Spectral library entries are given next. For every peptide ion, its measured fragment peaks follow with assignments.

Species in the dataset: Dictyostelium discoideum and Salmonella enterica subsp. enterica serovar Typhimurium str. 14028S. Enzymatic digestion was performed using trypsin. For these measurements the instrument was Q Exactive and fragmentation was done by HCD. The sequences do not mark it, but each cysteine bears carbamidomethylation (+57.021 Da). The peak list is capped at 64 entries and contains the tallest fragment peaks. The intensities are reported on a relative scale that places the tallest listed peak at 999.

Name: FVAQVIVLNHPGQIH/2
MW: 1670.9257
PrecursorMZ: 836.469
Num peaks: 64
101.0707 99 immonium Q
110.0708 145 immonium H
120.0804 379 immonium F
129.1017 119
136.0746 55
147.1123 36
156.0760 455 y1
183.0752 49
185.1641 43 internal-VI-CO
187.1427 41
200.1018 421 internal-AQ
200.1382 106 internal-QV-CO
210.0243 48
213.1592 78 internal-VI
215.1376 39
216.0961 90
219.1480 640 a2
228.1330 96 internal-QV
247.1427 666 b2
269.1601 85 y2
283.1389 104 internal-PGQ
299.1695 444 internal-VAQ
318.1779 218 b3
327.1635 53
335.2054 132
341.2166 51 internal-QVI
396.2227 104 internal-PGQI
417.2465 50
418.2414 108 a4
446.2365 339 b4
454.2382 94 y4
457.2393 98
500.2855 54
517.3092 123 a5
528.2791 47 b5-NH3
533.2744 44
545.3065 219 b5
551.2913 999 y5
630.3893 39 a6
647.3214 44
658.3885 50 b6
668.8663 44
670.3484 66
688.3475 214 y6
713.3933 112 y13++
760.4029 92
802.3934 232 y7
803.3870 46
842.4610 43
859.4594 146
860.4833 44
877.4169 121
915.4764 484 y8
972.5436 134
1014.5438 607 y9
1033.5011 88
1071.6040 40
1110.5824 37
1127.6274 661 y10
1202.5996 38
1226.6904 293 y11
1227.6769 100
1256.5624 37
1425.7599 109
Estimated probability: 99%